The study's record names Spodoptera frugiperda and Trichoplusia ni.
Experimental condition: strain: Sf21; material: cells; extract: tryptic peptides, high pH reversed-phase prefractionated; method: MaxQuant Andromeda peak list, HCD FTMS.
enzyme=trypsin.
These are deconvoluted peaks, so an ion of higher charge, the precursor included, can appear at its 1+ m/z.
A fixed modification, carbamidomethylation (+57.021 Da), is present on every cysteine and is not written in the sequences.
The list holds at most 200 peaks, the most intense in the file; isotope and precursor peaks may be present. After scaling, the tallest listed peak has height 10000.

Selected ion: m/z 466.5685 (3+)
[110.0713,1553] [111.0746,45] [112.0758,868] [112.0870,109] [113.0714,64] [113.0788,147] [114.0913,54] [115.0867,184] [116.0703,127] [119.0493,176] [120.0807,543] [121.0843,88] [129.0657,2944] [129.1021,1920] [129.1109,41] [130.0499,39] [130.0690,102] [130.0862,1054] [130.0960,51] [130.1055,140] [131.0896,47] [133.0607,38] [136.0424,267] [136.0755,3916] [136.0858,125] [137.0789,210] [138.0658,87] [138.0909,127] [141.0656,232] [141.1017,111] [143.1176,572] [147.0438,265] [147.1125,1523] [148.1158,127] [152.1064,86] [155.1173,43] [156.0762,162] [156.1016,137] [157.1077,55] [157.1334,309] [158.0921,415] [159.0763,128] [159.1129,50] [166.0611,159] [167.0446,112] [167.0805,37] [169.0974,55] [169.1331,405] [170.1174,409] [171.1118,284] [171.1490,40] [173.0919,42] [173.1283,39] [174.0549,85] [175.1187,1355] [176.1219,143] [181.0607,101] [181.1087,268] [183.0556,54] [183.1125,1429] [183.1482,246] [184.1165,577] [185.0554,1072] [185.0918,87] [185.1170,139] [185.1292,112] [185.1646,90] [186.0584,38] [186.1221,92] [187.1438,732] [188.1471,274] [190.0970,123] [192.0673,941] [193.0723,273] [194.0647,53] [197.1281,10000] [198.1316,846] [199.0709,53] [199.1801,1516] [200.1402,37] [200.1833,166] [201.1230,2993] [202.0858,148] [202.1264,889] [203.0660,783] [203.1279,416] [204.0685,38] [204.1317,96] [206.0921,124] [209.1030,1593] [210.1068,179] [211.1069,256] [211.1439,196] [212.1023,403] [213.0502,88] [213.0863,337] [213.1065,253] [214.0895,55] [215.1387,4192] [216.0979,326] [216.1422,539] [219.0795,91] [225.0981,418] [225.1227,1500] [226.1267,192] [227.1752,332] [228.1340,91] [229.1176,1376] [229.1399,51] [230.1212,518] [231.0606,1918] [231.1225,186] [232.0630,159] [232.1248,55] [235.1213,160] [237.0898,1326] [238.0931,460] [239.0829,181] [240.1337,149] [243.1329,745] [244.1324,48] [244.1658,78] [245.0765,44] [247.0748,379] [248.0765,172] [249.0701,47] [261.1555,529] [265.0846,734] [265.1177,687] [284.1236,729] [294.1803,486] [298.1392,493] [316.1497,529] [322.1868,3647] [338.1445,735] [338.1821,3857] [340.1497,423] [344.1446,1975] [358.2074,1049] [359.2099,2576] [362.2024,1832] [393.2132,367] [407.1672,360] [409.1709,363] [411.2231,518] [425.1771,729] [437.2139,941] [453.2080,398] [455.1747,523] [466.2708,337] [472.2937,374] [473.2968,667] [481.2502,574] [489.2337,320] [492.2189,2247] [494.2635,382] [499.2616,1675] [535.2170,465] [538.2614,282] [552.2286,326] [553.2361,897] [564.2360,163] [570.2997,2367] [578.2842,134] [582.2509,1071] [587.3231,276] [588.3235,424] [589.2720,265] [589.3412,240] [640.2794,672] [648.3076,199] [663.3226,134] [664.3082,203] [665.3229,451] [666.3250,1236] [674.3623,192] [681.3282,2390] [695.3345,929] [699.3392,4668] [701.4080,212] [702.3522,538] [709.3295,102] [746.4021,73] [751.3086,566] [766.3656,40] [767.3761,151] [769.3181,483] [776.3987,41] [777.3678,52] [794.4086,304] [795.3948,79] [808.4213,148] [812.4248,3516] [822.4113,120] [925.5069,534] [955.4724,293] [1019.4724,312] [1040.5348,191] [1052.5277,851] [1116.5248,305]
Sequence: EIDDLIEAHSQK (99%)
Chemical formula: C59H96N16O23 | Calculated monoisotopic mass: 1396.6834 Da | Mass error: +0.2 ppm | Bonds covered: 10 of 11 | Observed mass: 1396.684 Da | Residues whose order the peaks leave open: E1-I2
Interpreted peaks:
  110.0713 immonium H
  111.0746 immonium H iso1
  129.1021 y1-H2O
  130.0862 y1-NH3
  131.0896 y1-NH3 iso1
  138.0909 y2(2+)
  147.1125 y1
  148.1158 y1 iso1
  173.0919 y3-NH3(2+)
  215.1387 a2
  216.1422 a2 iso1
  225.1227 b2-H2O
  226.1267 b2-H2O iso1
  243.1329 b2
  338.1445 internal-EAH
  340.1497 b3-H2O
  344.1446 internal-IDD
  362.2024 y3
  425.1771 internal-EAHS
  455.1747 b4-H2O
  481.2502 y4-H2O
  499.2616 y4
  570.2997 y5
  578.2842 y10(2+)
  681.3282 y6-H2O
  699.3392 y6
  794.4086 y7-H2O
  795.3948 y7-NH3
  812.4248 y7
  925.5069 y8
  1040.5348 y9